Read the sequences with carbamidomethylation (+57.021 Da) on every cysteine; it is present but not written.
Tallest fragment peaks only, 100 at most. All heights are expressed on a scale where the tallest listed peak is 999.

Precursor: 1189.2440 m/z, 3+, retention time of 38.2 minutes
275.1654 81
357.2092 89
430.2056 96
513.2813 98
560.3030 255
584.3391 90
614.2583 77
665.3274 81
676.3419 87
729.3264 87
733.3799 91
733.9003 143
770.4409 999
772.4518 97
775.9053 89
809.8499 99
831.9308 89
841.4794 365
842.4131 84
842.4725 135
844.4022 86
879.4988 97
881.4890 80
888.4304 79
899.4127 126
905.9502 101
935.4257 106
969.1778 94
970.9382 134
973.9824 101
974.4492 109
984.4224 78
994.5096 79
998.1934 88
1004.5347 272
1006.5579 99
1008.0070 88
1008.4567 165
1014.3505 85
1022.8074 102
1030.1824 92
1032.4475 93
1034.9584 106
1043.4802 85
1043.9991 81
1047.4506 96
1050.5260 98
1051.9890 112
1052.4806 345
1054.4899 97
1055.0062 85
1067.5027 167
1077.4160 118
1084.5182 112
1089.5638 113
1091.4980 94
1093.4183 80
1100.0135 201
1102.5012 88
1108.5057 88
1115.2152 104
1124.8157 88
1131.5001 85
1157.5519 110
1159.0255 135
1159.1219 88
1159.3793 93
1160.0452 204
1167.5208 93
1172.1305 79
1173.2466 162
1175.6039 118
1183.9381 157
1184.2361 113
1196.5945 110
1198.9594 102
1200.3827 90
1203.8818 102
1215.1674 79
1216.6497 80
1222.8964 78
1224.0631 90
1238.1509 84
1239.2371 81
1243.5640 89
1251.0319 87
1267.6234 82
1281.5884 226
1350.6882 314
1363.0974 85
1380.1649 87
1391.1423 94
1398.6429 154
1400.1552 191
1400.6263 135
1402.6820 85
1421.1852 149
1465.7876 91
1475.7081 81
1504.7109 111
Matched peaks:
| m/z | ion |
|---|---|
| 560.3030 | y5 |
| 770.4409 | y7 +PI |
| 841.4794 | y8 +A |
| 1004.5347 | y9 +Y |
| 1350.6882 | y13 |
| 775.9053 | y15²⁺ +SI |
| 1008.4567 | b17²⁺ |
| 1051.9890 | b18²⁺ +S |
| 1108.5057 | b19²⁺ +I |
| 1159.0255 | b20²⁺ +T |
| 1281.5884 | b23²⁺ +GST |
| 1363.0974 | b24²⁺ +Y |
| 1398.6429 | b25²⁺ +A |
| 357.2092 | y3-NH3 |
| 1175.6039 | y11-NH3 |
| 1100.0135 | b19-NH3²⁺ |
Interpretation: M(+15.99)FILDKVEGDTCSLNEFSITGSTYAPIGEVQK [strong]
Modifications: oxidation on M1
Molecular formula: C156H245N37O54S2
Theoretical neutral mass: 3564.7004 Da
Bond coverage: 8 of 31
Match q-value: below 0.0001
Protein match: Sarcoplasmic/endoplasmic reticulum calcium ATPase 2 (Atp2a2, O55143)
Order not shown by the fragments: M1-F17, G21-T23, P26-I27, G28-K32

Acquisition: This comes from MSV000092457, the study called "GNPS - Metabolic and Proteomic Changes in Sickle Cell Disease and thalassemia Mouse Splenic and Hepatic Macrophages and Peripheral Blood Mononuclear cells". Source species: Mus musculus. Conditions of this sample: material: spleen macrophages; health: beta-thalassemia; genotype: Hbbth3/+ (heterozygous beta1/beta2 globin deletion). The sample was digested using trypsin. Measurements were performed with timsTOF Pro 2 as the instrument.